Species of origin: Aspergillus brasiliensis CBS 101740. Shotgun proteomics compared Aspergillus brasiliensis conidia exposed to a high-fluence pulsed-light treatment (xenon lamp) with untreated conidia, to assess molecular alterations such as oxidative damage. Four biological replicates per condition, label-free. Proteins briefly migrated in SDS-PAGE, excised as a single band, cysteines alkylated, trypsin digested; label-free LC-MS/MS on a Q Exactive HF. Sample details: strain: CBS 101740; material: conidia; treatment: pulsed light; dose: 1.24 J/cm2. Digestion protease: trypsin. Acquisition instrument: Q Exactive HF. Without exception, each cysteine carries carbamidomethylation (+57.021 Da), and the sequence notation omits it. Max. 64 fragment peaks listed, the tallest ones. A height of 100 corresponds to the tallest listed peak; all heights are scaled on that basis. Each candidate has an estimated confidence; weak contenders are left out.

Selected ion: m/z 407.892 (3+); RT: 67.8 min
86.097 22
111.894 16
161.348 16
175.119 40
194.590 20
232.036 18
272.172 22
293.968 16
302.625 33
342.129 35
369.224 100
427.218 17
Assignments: y3 369.224, y1 175.119, internal PED 342.129, imm. L/I 86.097, y2 272.172
Sequence: IWPEDLVPPR, 90%
Theoretical neutral mass: 1220.6554 Da | Cleavages seen: 3 of 9 | Source protein: Catalase (ASPBRDRAFT_130627, A0A1L9UD77) | Neutral mass: 1220.654 Da | Order taken from the database: I1-V7